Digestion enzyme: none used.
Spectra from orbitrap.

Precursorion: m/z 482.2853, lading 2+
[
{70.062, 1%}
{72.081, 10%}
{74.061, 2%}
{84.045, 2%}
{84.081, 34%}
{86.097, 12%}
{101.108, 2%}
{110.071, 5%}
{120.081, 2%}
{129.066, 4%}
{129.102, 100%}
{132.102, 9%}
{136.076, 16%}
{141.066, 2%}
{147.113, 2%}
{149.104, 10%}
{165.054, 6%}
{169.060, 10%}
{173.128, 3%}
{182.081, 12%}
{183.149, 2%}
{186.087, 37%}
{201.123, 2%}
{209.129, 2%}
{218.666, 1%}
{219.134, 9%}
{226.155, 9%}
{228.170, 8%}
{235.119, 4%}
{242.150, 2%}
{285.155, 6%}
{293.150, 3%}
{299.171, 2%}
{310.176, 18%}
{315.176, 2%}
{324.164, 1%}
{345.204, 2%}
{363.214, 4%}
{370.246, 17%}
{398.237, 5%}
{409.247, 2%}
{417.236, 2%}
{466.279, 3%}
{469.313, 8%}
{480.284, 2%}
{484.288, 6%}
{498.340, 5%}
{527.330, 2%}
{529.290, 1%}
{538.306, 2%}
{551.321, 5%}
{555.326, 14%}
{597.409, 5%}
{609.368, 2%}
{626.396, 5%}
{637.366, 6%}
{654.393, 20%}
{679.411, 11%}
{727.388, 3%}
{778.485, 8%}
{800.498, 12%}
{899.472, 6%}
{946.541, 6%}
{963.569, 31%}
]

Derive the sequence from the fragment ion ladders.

The precursor, m/z 482.2853 with charge state 2+, has neutral mass 962.556 Da.

The y-ion series, read from the C-terminus, with a start of 19.018 (water plus a proton):
y1 182.081: +163.063 = Y
y2 310.176: +128.095 = K
y3 409.247: +99.071 = V
y4 480.284: +71.037 = A
y5 551.321: +71.037 = A
y6 679.411: +128.090 = K
y7 778.485: +99.074 = V
The gap from the last y ion to the whole peptide (MH+) is 185.08, which corresponds to possibly A + N, or G + Q

With a proton (1.007) as the starting point, the b ladder from the N-terminus reads:
b2 186.087: +185.080 = possibly A + N, or G + Q
b3 285.155: +99.068 = V
b5 484.288: +199.133 = possibly A + K
b6 555.326: +71.038 = A
b7 654.393: +99.067 = V
Final b -> MH+ less water: 291.16 = possibly K + Y

Result: [185.080]VKAAVKY, incomplete where a mass is shown.

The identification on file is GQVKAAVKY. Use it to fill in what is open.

185.080 = GQ (calculated 185.080)
Total: 962.555 Da calculated, 962.556 Da from the precursor.

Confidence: confident
Annotation: 186.087 b2 | 84.081 imm. K-NH3 | 963.569 precursor | 654.393 b7 | 310.176 y2 | 370.246 internal VKAA | 136.076 imm. Y | 555.326 b6 | 182.081 y1 | 679.411 y6 | 169.060 b2-NH3 | 72.081 imm. V | 778.485 y7 | 637.366 b7-NH3 | 285.155 b3 | 484.288 b5 | 551.321 y5 | 626.396 a7 | 293.150 y2-NH3 | 466.279 b5-H2O | 527.330 a6 | 84.045 imm. Q-NH3 | 409.247 y3 | 538.306 b6-NH3 | 242.150 internal AAV | 101.108 imm. K | 480.284 y4